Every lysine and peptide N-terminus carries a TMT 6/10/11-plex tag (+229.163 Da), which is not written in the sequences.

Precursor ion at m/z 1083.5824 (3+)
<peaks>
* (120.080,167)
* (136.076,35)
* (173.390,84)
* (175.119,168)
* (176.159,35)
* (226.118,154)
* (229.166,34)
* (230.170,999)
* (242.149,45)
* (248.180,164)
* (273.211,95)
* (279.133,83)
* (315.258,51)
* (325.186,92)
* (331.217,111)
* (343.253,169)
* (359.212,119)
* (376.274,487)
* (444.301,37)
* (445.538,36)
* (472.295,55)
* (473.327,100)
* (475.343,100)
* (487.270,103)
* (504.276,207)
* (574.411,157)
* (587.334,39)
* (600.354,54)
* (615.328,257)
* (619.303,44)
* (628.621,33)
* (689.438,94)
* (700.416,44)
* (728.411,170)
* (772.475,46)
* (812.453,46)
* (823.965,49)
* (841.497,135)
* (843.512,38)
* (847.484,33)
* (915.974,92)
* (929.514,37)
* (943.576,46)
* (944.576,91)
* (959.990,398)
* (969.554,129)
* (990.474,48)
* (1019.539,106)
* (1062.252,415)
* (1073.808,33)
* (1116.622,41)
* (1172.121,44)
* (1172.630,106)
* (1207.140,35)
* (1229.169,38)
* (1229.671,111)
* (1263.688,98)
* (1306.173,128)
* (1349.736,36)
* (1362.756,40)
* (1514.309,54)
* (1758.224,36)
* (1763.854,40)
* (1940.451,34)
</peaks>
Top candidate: EQQILQFFVQRPNENLQAM(+15.99)DVVK [very high]
Molecular formula: C139[13C]8H236N36[15N]2O42S
Monoisotopic mass: 3247.7429 Da
Precursor error: -5.4 ppm
Share of listed intensity explained: 54%
Bonds covered: 16 of 22
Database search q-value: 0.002
Taxon: Drosophila melanogaster
Observed mass: 3247.725 Da
Peak assignments:
<peaks>
* (120.080,167) (imm F)
* (136.076,35) (?)
* (173.390,84) (?)
* (175.119,168) (?)
* (176.159,35) (?)
* (226.118,154) (?)
* (229.166,34) (?)
* (230.170,999) (tag ion)
* (242.149,45) (?)
* (248.180,164) (?)
* (273.211,95) (?)
* (279.133,83) (?)
* (315.258,51) (?)
* (325.186,92) (?)
* (331.217,111) (a1)
* (343.253,169) (?)
* (359.212,119) (b1)
* (376.274,487) (y1)
* (444.301,37) (?)
* (445.538,36) (?)
* (472.295,55) (?)
* (473.327,100) (?)
* (475.343,100) (y2)
* (487.270,103) (b2)
* (504.276,207) (?)
* (574.411,157) (y3)
* (587.334,39) (a3)
* (600.354,54) (?)
* (615.328,257) (b3)
* (619.303,44) (?)
* (628.621,33) (?)
* (689.438,94) (y4)
* (700.416,44) (a4)
* (728.411,170) (b4)
* (772.475,46) (y5-CH4SO)
* (812.453,46) (?)
* (823.965,49) (b11++)
* (841.497,135) (b5)
* (843.512,38) (y6-CH4SO)
* (847.484,33) (?)
* (915.974,92) (?)
* (929.514,37) (b13++)
* (943.576,46) (?)
* (944.576,91) (?)
* (959.990,398) (?)
* (969.554,129) (b6)
* (990.474,48) (?)
* (1019.539,106) (?)
* (1062.252,415) (parent-CH4SO+++)
* (1073.808,33) (?)
* (1116.622,41) (b7)
* (1172.121,44) (?)
* (1172.630,106) (?)
* (1207.140,35) (b18++)
* (1229.169,38) (?)
* (1229.671,111) (?)
* (1263.688,98) (b8)
* (1306.173,128) (?)
* (1349.736,36) (?)
* (1362.756,40) (b9)
* (1514.309,54) (?)
* (1758.224,36) (?)
* (1763.854,40) (?)
* (1940.451,34) (?)
</peaks>

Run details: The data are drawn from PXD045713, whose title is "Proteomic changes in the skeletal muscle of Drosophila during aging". Species: Drosophila melanogaster. The sample: run type: fraction series; strain: w1118; material: thorax (skeletal muscle), male; mixed conditions: age 1 week and 8 weeks; fraction: 2. Protein digestion was performed with trypsin. Fragmentation by HCD; spectra measured on Orbitrap Fusion.